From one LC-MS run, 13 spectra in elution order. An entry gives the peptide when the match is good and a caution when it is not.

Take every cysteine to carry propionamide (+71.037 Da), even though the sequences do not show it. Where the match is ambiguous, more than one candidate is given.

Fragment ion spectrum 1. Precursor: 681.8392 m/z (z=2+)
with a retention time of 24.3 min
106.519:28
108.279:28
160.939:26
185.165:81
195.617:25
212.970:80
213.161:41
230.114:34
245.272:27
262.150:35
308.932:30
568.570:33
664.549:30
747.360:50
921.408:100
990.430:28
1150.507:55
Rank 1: VLTQCQEEVSR
Probability correct: 90%
Share of listed intensity explained: 54%
Bonds covered: 4 of 10
Ion assignments: y2 = 262.150, y6 = 747.360, y7 = 921.408, y9 = 1150.507, b2 = 213.161, a2 = 185.165, internal TQ = 230.114

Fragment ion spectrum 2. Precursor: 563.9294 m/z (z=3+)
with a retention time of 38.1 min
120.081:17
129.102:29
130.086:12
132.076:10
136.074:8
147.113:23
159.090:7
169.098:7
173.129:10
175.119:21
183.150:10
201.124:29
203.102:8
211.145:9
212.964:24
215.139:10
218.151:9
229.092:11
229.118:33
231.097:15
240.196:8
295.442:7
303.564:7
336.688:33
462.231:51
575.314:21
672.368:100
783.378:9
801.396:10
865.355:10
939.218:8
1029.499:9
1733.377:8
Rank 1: VETEMAGGNEPLSAER
Probability correct: 90%
Share of listed intensity explained: 60%
Bonds covered: 6 of 15
Ion assignments: y1 = 175.119, y4 = 462.231, y5 = 575.314, y6 = 672.368, y6^2 = 336.688, y10 = 1029.499, b2 = 229.118, a2 = 201.124, internal PL-CO = 183.150, internal ET-CO = 203.102, internal PL = 211.145, internal GGN = 229.092, internal ET = 231.097

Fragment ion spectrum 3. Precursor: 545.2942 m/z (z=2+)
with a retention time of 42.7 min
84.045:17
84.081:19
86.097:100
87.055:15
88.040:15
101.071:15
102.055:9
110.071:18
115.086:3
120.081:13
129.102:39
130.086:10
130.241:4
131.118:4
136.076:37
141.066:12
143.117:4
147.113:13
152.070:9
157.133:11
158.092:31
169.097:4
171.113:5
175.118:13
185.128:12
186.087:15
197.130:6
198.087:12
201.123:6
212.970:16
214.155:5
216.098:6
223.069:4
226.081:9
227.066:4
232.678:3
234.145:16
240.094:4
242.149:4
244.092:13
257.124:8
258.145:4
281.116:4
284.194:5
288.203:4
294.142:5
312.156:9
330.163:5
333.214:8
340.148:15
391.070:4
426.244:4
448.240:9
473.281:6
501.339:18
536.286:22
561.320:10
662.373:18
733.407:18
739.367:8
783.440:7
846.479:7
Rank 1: QDLATLDVSK
Probability correct: 99%
Share of listed intensity explained: 53%
Bonds covered: 8 of 9
Ion assignments: y1 = 147.113, y2 = 234.145, y3 = 333.214, y4 = 448.240, y5 = 561.320, y6 = 662.373, y7 = 733.407, b2 = 244.092, y1-H2O = 129.102, y1-NH3 = 130.086, b2-H2O = 226.081, b2-NH3 = 227.066, b3-NH3 = 340.148, b7-H2O = 739.367, a1 = 101.071, a2 = 216.098, parent-H2O^2 = 536.286, internal TLD-H2O = 312.156, internal TLD = 330.163, Q-NH3 immonium = 84.045, K-NH3 immonium = 84.081, L/I immonium = 86.097, D immonium = 88.040

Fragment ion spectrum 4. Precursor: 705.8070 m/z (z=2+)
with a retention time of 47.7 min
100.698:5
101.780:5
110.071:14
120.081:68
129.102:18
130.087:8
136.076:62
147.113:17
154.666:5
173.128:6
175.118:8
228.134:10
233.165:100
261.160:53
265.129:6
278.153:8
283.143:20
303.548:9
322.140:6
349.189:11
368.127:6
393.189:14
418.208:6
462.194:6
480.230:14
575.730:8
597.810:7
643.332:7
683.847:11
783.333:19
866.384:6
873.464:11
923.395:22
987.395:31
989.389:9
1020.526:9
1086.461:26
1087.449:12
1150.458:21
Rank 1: LFYGM(ox)SSEMAMK
Probability correct: 99%
Share of listed intensity explained: 72%
Bonds covered: 7 of 11
Ion assignments: y1 = 147.113, y2 = 278.153, y3 = 349.189, y4 = 480.230, y7 = 783.333, y9 = 987.395, y10 = 1150.458, y10^2 = 575.730, b2 = 261.160, y1-H2O = 129.102, y1-NH3 = 130.087, y9-CH4SO = 923.395, y10-CH4SO = 1086.461, a2 = 233.165, internal YGM(ox) = 368.127, F immonium = 120.081, Y immonium = 136.076

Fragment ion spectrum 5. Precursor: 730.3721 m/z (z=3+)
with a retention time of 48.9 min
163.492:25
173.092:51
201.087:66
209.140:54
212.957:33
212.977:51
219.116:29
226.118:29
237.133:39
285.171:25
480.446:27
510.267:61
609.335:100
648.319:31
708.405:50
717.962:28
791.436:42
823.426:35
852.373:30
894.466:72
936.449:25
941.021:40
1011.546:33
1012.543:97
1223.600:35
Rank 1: AEATTLHVAPQGSAM(ox)VVSTFR
Probability correct: 90%
Share of listed intensity explained: 57%
Bonds covered: 6 of 20
Ion assignments: y4 = 510.267, y5 = 609.335, y6 = 708.405, y12^2 = 648.319, b2 = 201.087, b8 = 823.426, b9 = 894.466, y7-CH4SO = 791.436, a2 = 173.092, internal HV-CO = 209.140, internal PQ = 226.118, internal HV = 237.133

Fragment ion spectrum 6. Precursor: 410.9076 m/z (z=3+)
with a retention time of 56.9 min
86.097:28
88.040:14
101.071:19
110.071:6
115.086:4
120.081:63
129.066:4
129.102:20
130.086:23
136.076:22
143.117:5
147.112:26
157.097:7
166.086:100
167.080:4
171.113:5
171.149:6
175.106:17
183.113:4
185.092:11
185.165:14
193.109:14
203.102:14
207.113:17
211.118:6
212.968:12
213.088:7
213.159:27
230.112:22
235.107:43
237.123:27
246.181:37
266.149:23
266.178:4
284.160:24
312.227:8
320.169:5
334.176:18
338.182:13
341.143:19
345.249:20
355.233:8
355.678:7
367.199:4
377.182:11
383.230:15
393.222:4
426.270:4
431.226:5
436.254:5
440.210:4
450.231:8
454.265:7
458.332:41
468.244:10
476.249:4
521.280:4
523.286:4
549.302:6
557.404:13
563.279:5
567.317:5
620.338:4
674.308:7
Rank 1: YAVPDQVLVVK
Probability correct: 99%
Share of listed intensity explained: 40%
Bonds covered: 8 of 10
Ion assignments: y1 = 147.112, y2 = 246.181, y3 = 345.249, y4 = 458.332, y5 = 557.404, b2 = 235.107, b3 = 334.176, b4 = 431.226, b6 = 674.308, y1-H2O = 129.102, y1-NH3 = 130.086, a2 = 207.113, internal VLV = 312.227, internal PDQ = 341.143, internal VPDQ = 440.210, L/I immonium = 86.097, D immonium = 88.040, Q immonium = 101.071, Y immonium = 136.076

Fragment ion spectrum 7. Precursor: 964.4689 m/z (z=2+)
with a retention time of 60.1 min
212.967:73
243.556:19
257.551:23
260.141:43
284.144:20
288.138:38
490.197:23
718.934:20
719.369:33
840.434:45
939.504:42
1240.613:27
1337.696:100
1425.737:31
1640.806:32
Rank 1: LCSESPDSVVSTTGFSIK
Probability correct: 60%
Ion assignments: y9 = 939.504, y13 = 1337.696, y16 = 1640.806, b2 = 288.138, a2 = 260.141

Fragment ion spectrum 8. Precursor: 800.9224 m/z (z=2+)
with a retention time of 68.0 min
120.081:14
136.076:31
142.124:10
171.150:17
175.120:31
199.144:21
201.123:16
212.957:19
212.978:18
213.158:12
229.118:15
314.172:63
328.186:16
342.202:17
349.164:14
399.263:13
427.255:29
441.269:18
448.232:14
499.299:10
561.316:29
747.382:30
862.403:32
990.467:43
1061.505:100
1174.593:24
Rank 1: VVDLLAQDADIVCR
Probability correct: 99%
Share of listed intensity explained: 84%
Bonds covered: 11 of 13
Ion assignments: y1 = 175.120, y2 = 349.164, y3 = 448.232, y4 = 561.316, y6 = 747.382, y7 = 862.403, y8 = 990.467, y9 = 1061.505, y10 = 1174.593, b2 = 199.144, b3 = 314.172, b4 = 427.255, a2 = 171.150, a4 = 399.263, internal DL-CO = 201.123, internal IV = 213.158, internal DL = 229.118, internal VDL = 328.186, internal DLL = 342.202, internal VDLL = 441.269

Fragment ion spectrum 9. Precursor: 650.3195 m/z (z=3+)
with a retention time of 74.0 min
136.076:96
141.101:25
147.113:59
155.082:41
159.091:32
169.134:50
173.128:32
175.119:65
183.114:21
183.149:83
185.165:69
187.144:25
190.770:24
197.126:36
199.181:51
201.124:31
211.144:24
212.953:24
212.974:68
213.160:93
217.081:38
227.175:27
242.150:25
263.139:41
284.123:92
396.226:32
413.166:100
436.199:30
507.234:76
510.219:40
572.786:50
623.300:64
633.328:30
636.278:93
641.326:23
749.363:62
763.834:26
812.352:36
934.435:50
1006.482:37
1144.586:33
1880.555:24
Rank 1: (pyro)-QAPGEEPIPLGQLEASCR
Probability correct: 90%
Share of listed intensity explained: 42%
Bonds covered: 7 of 17
Ion assignments: y1 = 175.119, y3 = 436.199, y4 = 507.234, y5 = 636.278, y6 = 749.363, y8 = 934.435, y10 = 1144.586, y10^2 = 572.786, a2 = 155.082, internal PGE = 284.123, internal PLGQ = 396.226, internal PGEE = 413.166, internal PGEEP = 510.219, internal PGEEPI = 623.300

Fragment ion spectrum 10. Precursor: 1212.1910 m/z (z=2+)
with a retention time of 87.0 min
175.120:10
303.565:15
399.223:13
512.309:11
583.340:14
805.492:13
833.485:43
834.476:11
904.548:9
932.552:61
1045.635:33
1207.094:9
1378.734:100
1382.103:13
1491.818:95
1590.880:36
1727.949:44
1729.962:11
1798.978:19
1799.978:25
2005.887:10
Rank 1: IGIVELAHVLPTEENFLLLFR
Probability correct: 90%
Share of listed intensity explained: 84%
Bonds covered: 7 of 20
Ion assignments: y1 = 175.120, y11 = 1378.734, y12 = 1491.818, y13 = 1590.880, y14 = 1727.949, y15 = 1798.978, b5 = 512.309, b8 = 833.485, b9 = 932.552, b10 = 1045.635, a8 = 805.492, internal GIVE = 399.223, y15 M+1 = 1799.978

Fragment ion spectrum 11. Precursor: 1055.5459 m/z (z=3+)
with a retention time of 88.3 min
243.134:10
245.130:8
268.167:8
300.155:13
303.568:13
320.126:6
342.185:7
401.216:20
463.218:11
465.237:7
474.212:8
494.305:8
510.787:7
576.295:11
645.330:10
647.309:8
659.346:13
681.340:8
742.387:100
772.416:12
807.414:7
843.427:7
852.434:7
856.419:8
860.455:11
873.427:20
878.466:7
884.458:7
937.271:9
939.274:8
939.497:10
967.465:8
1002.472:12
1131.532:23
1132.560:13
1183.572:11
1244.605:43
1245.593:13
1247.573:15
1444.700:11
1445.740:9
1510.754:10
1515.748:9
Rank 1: AVEYLTLSSVASTDVLATVLEEMPPFPER
Probability correct: 90%
Share of listed intensity explained: 59%
Bonds covered: 12 of 28
Ion assignments: y3 = 401.216, y5 = 645.330, y6 = 742.387, y7 = 873.427, y8 = 1002.472, y9 = 1131.532, y10 = 1244.605, y12 = 1444.700, y13 = 1515.748, b3 = 300.155, b4 = 463.218, b5 = 576.295, y7-NH3 = 856.419, b6-H2O = 659.346, b7-H2O = 772.416, internal LE = 243.134, internal PF = 245.130

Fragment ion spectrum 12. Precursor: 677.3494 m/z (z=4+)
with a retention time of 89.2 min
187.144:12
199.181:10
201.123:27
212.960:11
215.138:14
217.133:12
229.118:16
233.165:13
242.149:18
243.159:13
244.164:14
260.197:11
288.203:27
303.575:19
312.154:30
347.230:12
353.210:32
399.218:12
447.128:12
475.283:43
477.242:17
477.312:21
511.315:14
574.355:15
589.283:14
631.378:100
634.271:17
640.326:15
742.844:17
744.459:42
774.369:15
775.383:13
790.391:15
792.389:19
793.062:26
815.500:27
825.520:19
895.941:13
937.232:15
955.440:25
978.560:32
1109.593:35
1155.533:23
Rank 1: FPPLYSSYAELDTIMYALGVGASIK
Probability correct: 99%
Share of listed intensity explained: 55%
Bonds covered: 12 of 24
Ion assignments: y2 = 260.197, y3 = 347.230, y5 = 475.283, y6 = 574.355, y7 = 631.378, y8 = 744.459, y9 = 815.500, y10 = 978.560, y11 = 1109.593, b7 = 792.389, b8 = 955.440, b10 = 1155.533, y4-NH3^2 = 201.123, b7-H2O = 774.369, a2 = 217.133, internal TI-CO = 187.144, internal TI = 215.138, internal LD = 229.118, internal ALG = 242.149

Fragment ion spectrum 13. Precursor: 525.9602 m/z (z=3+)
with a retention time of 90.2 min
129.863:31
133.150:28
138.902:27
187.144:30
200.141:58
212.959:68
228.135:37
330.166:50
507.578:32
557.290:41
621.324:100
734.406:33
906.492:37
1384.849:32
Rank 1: NLSEIIATIMETLK
Probability correct: 90%
Share of listed intensity explained: 59%
Bonds covered: 5 of 13
Ion assignments: y5 = 621.324, y6 = 734.406, y8 = 906.492, b2 = 228.135, b5 = 557.290, a2 = 200.141, internal LSE = 330.166

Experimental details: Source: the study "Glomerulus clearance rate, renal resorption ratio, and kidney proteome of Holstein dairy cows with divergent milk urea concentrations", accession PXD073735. Species: Bos taurus. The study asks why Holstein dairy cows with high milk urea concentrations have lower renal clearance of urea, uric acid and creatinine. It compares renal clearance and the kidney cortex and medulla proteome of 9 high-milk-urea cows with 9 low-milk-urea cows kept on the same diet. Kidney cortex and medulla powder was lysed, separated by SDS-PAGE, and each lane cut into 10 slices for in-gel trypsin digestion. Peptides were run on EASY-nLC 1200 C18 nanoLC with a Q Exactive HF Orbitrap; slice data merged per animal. Recorded for this sample: strain: German Holstein; material: kidney cortex and medulla; medium: total mixed ration, 15% crude protein. Digested with trypsin. The experiment used Q Exactive HF as its mass spectrometer.